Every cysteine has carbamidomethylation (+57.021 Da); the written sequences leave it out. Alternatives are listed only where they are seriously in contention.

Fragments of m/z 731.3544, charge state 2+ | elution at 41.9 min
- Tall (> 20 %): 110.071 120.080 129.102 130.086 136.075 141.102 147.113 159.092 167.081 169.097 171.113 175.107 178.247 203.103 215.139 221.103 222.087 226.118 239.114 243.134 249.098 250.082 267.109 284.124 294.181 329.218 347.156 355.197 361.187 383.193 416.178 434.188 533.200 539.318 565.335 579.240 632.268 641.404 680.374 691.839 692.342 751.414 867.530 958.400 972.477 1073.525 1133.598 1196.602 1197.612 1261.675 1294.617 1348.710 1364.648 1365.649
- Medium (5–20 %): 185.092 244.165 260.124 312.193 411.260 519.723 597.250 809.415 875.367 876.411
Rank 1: PAGYTYEFSGLTR (confidence 95%)
Molecular formula: C67H96N16O21 | Calculated monoisotopic mass: 1460.6936 Da | Precursor error: +0.4 ppm | Backbone bonds with an ion: 7 of 12 | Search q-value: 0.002 | Neutral mass: 1460.694 Da | Cleavage: one end was not made by the enzyme | Order not shown by the fragments: F8-R13
Annotation:
120.080	imm F
136.075	imm Y
141.102	a2
169.097	b2
226.118	b3
680.374	y6
809.415	y7
972.477	y8
1073.525	y9
1364.648	y12
1365.649	y12 iso1

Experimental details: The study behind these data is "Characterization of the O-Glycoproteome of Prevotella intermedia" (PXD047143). Sample organism: Prevotella intermedia ATCC 25611 = DSM 20706. Sample conditions: strain: ATCC 25611. The protease here was trypsin. Spectra were acquired on Orbitrap Fusion Lumos.